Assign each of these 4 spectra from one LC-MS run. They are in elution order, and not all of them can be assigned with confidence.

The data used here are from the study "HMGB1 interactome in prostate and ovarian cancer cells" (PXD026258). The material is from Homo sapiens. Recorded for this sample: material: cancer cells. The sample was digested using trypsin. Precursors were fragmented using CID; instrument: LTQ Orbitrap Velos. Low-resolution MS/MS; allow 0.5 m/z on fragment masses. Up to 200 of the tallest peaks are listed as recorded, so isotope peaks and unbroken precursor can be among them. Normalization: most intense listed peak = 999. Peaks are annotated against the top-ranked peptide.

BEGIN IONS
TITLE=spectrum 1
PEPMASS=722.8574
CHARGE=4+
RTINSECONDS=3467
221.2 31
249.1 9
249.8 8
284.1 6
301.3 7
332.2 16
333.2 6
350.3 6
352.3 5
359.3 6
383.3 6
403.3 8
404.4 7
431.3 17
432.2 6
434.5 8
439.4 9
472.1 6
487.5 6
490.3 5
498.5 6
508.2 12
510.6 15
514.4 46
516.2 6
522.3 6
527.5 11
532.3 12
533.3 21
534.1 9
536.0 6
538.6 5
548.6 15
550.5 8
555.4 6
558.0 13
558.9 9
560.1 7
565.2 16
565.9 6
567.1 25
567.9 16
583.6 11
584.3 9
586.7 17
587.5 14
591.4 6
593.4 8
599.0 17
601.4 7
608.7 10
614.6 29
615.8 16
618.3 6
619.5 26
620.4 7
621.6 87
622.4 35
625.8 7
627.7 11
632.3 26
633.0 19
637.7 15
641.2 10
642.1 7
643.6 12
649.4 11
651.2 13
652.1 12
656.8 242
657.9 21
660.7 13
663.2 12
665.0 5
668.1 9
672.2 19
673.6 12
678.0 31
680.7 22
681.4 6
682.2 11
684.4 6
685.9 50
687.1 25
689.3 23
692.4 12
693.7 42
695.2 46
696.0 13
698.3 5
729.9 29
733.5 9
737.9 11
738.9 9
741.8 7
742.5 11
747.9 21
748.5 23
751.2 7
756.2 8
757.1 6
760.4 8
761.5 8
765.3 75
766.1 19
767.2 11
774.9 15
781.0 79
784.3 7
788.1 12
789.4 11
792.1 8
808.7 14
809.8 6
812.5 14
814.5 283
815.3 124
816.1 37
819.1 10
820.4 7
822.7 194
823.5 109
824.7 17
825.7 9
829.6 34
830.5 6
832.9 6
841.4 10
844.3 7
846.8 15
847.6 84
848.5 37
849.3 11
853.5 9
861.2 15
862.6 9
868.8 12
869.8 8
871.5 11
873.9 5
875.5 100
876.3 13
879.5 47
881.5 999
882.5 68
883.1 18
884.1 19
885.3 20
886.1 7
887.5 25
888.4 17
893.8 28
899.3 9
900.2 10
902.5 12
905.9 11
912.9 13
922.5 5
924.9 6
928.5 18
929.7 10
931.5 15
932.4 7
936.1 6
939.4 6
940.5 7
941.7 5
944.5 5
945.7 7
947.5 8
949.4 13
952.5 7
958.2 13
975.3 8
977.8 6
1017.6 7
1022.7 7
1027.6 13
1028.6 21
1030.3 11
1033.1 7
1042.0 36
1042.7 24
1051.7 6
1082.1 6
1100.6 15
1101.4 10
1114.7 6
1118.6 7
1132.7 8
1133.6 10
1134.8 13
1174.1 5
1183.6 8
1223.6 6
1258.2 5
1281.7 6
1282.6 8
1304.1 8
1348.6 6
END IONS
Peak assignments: none
Ranking: no peptide assigned

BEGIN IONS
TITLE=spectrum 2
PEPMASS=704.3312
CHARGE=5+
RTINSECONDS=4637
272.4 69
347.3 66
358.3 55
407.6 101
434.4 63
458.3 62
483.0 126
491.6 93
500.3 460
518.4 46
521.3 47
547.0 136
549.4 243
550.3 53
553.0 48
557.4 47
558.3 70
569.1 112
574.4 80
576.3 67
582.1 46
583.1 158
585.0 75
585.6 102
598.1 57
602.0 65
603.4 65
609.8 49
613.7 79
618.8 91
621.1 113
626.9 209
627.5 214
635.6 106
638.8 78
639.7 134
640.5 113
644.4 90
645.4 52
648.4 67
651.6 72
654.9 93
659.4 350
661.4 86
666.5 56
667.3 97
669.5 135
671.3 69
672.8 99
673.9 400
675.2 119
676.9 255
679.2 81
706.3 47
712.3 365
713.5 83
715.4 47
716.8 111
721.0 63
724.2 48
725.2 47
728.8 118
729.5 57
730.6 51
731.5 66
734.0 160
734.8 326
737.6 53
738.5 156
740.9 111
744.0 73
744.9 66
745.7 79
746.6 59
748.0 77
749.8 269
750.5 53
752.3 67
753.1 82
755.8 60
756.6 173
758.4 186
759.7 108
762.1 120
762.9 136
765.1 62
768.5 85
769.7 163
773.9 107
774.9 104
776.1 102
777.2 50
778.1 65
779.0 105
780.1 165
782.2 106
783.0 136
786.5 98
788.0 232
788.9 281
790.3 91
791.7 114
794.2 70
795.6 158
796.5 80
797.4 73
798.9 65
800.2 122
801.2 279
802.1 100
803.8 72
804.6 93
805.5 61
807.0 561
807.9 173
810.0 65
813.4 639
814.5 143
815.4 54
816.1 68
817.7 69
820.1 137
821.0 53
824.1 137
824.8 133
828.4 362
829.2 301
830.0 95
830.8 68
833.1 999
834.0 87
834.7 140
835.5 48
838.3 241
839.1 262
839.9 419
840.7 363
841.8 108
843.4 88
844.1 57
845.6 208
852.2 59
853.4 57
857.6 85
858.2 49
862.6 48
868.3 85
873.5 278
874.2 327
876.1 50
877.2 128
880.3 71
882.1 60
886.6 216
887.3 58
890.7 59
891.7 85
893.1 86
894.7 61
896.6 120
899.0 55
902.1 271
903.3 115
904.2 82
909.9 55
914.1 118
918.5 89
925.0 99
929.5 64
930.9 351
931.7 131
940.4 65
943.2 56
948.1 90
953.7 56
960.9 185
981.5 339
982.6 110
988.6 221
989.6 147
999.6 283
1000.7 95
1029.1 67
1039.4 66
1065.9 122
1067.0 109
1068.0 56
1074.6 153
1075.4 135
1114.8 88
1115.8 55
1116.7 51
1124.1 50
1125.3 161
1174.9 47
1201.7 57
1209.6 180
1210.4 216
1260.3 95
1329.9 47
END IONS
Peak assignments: none
Ranking: unknown

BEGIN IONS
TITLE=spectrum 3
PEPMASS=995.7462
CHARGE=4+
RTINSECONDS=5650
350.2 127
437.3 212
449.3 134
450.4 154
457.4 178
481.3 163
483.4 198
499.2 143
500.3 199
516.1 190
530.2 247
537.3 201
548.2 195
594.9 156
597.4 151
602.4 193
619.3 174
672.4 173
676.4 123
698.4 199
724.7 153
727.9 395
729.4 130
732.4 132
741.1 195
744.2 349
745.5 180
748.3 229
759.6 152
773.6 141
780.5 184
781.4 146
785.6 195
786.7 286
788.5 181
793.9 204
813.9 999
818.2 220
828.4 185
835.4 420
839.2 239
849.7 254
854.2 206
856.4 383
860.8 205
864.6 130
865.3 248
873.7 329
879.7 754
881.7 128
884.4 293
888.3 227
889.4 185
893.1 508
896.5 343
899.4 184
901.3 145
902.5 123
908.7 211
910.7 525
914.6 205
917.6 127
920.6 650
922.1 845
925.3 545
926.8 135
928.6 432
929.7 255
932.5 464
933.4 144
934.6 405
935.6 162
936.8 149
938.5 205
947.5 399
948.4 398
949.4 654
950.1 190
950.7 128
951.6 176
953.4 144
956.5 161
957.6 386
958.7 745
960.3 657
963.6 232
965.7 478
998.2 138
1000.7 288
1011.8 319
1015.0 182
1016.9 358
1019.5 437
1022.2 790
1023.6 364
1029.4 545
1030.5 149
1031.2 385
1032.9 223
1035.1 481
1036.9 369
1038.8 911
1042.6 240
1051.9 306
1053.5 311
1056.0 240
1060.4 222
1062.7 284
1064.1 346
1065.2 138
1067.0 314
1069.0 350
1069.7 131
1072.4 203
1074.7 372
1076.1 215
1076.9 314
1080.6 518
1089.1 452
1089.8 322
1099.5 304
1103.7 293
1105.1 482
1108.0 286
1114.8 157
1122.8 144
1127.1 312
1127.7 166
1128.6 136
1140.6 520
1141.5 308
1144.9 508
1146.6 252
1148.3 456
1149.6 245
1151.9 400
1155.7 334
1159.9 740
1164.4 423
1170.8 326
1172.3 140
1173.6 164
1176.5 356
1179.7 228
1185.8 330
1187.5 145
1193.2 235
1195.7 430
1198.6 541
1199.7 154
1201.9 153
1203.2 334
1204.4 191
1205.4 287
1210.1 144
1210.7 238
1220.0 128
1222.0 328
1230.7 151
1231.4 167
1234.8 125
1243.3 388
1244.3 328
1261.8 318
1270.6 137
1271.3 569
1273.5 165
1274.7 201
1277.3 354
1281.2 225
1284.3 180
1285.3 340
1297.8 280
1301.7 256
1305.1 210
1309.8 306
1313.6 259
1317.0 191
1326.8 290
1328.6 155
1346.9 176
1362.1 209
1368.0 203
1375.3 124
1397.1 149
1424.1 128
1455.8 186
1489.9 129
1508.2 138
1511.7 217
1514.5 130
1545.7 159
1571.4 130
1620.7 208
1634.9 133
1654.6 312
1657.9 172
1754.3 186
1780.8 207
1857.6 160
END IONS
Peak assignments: 1023.6 = y9; 1176.5 = y21^2; 1285.3 = y23^2; 1164.4 = b11; 1127.7 = b21^2
Ranking: {"FQTVDSSNIDGFVNCTKILGNLDFLITGLNGDPWHK as its M+1 isotope": "doubtful", "FQTVDSSNIDGFVN[+0.9840]CTKILGNLDFLITGLNGDPWHK": "doubtful", "FQTVDSSNIDGFVNCTKILGN[+0.9840]LDFLITGLNGDPWHK": "doubtful"}
The 1 Da shift has two readings: isotope or deamidation.

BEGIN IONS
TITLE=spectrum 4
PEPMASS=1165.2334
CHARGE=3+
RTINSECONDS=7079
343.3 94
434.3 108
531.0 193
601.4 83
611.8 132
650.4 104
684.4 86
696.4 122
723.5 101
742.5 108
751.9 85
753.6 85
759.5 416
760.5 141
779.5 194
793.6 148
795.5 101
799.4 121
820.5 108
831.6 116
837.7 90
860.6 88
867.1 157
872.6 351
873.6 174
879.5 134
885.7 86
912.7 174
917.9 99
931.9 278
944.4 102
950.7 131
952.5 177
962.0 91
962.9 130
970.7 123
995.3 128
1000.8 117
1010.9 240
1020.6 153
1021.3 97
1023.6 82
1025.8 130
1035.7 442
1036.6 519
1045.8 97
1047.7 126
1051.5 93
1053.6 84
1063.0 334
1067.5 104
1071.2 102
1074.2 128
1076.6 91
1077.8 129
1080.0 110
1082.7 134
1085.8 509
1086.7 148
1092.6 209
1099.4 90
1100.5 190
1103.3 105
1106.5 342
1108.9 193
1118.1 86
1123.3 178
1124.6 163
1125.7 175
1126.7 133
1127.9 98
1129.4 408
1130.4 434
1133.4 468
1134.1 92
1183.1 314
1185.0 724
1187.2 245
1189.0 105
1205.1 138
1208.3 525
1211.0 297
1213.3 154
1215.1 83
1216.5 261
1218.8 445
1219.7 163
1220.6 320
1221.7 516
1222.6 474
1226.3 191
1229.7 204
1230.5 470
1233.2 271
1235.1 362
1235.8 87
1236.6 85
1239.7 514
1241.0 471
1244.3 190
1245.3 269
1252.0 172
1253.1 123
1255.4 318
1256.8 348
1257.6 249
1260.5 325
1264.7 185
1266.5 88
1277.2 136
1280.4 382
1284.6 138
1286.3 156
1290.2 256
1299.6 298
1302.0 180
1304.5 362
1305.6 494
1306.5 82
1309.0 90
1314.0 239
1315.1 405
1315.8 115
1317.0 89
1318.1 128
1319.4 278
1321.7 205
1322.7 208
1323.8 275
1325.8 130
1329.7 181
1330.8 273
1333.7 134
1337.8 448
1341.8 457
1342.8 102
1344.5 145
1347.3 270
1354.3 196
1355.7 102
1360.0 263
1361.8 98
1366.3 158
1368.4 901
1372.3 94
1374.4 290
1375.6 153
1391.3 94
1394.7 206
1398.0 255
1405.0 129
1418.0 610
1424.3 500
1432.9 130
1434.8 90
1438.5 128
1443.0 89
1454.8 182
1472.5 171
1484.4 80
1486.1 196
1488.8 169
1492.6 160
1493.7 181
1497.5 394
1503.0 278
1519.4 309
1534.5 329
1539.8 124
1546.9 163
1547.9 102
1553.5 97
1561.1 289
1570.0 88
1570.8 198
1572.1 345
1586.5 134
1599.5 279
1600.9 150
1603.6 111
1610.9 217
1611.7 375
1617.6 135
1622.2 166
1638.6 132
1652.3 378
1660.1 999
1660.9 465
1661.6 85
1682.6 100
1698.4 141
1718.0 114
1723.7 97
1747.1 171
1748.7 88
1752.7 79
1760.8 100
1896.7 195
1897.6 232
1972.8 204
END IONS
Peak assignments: 1125.7 = y10; 1036.6 = y28^3; 601.4 = b6; 1256.8 = b12; 1080.0 = b20^2; 1185.0 = b22^2; 1286.3 = b24^2; 1484.4 = b28^2; 1126.7 = y10 isotope; 1257.6 = b12 isotope
Ranking: {"VLSSTINNQAVETDEGIEEEIPDSPGIEKHDK": "doubtful", "ESGKFQGFARLSSESHHGGSPIHWVLPAGMSAK as its M+1 isotope": "doubtful", "ESGKFQ[Deamidated]GFARLSSESHHGGSPIHWVLPAGMSAK": "doubtful"}